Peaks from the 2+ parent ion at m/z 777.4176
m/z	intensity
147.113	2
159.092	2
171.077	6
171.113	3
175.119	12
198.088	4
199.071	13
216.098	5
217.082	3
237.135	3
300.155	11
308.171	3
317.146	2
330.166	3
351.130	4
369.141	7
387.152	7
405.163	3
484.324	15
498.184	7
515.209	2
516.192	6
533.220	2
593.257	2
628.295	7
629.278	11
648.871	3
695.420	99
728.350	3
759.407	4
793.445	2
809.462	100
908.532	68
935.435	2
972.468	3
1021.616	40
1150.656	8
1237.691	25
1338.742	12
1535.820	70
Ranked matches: {"QSTSELVNPNPLVR": 0.99}
Mods: none; Calculated monoisotopic mass: 1552.8209 Da; Mass error: -0.2 ppm; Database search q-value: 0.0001; From protein: IQ domain-containing protein E (Iqce, Q6PCQ0); Position in protein: 358-371; Organism: Mus musculus; Observed mass: 1552.821 Da
Fragment assignments: y1 (175.119); b2-H2O (198.088); b2-NH3 (199.071); b2 (216.098); internal SE (217.082); b3 (317.146); internal SEL (330.166); b4-NH3 (387.152); internal STSE (405.163); y4 (484.324); b5-H2O (515.209); b5-NH3 (516.192); b5 (533.220); b6-H2O (628.295); b6-NH3 (629.278); y6 (695.420); b7-NH3 (728.350); y7 (809.462); y8 (908.532); y9 (1021.616); y10 (1150.656); y11 (1237.691); y12 (1338.742)

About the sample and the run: Source organism: Mus musculus. Sample conditions: material: RNA pull-down eluate from differentiated neuronal cell lysate; extract: desthiobiotinylated RNA affinity purification. The digestion used trypsin. Recorded on Q Exactive HF. Processing: isotope clusters collapsed and converted to charge 1; other peaks left as measured.